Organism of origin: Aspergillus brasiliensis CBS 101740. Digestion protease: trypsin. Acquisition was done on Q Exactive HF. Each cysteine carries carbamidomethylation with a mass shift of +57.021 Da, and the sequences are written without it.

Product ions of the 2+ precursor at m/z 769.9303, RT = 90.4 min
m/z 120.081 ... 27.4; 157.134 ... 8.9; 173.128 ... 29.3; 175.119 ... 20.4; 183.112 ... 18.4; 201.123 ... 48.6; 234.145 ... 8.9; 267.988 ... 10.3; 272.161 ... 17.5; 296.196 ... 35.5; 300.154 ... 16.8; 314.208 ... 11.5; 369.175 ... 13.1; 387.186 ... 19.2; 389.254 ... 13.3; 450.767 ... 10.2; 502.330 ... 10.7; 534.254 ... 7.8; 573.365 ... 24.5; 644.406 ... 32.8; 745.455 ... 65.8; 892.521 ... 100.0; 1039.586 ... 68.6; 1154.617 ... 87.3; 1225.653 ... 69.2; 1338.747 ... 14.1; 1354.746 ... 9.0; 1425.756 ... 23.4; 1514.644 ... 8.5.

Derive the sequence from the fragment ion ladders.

The precursor at m/z 769.9303, charge 2+, has a neutral mass of 1537.846 Da.

y series, reading in from the C-terminus, initial value water plus a proton (19.018):
y1 175.119: +156.101 = R
y3 389.254: +214.135 = perhaps L/I + T (order unknown)
y4 502.330: +113.076 = L/I
y5 573.365: +71.035 = A
y6 644.406: +71.041 = A
y7 745.455: +101.049 = T
y8 892.521: +147.066 = F
y9 1039.586: +147.065 = F
y10 1154.617: +115.031 = D
y11 1225.653: +71.036 = A
y12 1338.747: +113.094 = L/I
Spacing between the final y ion and MH+: 200.11 = perhaps L/I + S, or T + V (order unknown)

b ladder (N-terminus first), start = proton (1.007):
b2 201.123: +200.116 = perhaps L/I + S, or T + V (order unknown)
b3 314.208: +113.085 = L/I

These steps get as far as [200.116 Da]LADFFTAAL[214.135 Da]R, leaving the gaps open. I and L are not distinguished.

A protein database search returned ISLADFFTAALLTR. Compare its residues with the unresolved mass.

IS accounts for the 200.116 gap (calc. 200.116).
LT accounts for the 214.135 gap (calc. 214.132).
Calculated mass 1537.850 Da; observed 1537.846 Da.

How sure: confident, 99%
Assignments:
immonium F	120.08
a2	173.13
y1	175.12
b2-H2O	183.11
b2	201.12
int. SLA	272.16
b3-H2O	296.20
int. LAD	300.15
b3	314.21
int. SLAD	387.19
y3	389.25
y4	502.33
y5	573.37
y6	644.41
y7	745.46
y8	892.52
y9	1039.59
y10	1154.62
y11	1225.65
y12	1338.75
y13	1425.76